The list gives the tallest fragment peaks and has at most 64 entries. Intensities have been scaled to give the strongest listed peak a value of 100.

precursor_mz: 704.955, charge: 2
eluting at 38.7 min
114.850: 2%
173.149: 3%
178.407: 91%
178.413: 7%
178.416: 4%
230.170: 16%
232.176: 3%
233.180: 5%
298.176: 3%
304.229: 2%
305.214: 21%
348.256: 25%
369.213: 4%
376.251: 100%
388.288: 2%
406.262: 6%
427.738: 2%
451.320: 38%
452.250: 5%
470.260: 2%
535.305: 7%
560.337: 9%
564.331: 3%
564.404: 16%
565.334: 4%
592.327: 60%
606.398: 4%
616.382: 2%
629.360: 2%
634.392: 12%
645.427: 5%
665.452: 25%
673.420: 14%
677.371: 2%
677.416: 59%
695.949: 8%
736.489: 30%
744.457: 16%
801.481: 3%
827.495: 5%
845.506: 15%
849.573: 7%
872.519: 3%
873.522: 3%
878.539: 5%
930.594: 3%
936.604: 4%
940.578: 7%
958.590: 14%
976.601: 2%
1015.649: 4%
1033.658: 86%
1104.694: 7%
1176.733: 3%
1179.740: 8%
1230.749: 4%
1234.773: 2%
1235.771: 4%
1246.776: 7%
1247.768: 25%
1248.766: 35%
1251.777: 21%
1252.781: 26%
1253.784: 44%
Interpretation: (tmtpro)-APSIATIK(tmtpro) 0.50; else (tmtpro)-APSLATLK(tmtpro) 0.50
These differ only by I and L, which have the same mass.
Observed mass: 1407.895 Da
What each peak is for the leading candidate: y1 451.320, y2 564.404, y3 665.452, y4 736.489, y5 849.573, y6 936.604, y7 1033.658, b1 376.251, b3 560.337, b4 673.420, b5 744.457, b6 845.506, b7 958.590, y7-H2O 1015.649, b6-H2O 827.495, b7-H2O 940.578, a1 348.256, a4 645.427, a7 930.594, parent-H2O++ 695.949, int. PSI 298.176, int. PSIA 369.213, int. PSIAT 470.260, tag ion 305.214

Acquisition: Sample origin: Homo sapiens. Recorded for this sample: strain: HCT116; material: cell lysate; extract: soluble fraction after 48-58 °C heat gradient; multiplexed treatments: water control, O-acetyl-ADP-ribose, ADP-ribose, nicotinamide, NAD, AMP (1 mM each). Digestion: trypsin. The spectra come from Orbitrap Fusion Lumos, and fragmentation was by HCD.